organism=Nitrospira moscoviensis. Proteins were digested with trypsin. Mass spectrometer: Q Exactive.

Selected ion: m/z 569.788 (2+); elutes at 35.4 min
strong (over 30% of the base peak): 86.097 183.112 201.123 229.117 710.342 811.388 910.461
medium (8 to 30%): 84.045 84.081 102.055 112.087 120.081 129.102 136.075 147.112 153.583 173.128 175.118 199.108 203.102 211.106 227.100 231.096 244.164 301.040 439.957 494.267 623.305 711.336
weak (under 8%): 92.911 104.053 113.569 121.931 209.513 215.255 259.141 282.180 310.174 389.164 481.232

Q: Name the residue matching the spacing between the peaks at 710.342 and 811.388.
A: The separation is 101.046, consistent with threonine (T) at residue mass 101.048.

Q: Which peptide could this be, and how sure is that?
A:
#1 EVVTSEAFTR 0.99

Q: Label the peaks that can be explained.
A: 84.05 -> imm E-H2O; 102.06 -> a1; 112.09 -> imm R-NH3; 120.08 -> imm F; 175.12 -> y1; 201.12 -> a2; 211.11 -> b2-H2O; 229.12 -> b2; 259.14 -> y2-NH3; 310.17 -> b3-H2O; 389.16 -> TSEA internal; 494.27 -> y4; 623.31 -> y5; 710.34 -> y6; 811.39 -> y7; 910.46 -> y8

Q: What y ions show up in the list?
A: y1, y4, y5, y6, y7 and y8.

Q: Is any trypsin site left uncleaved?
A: None were missed.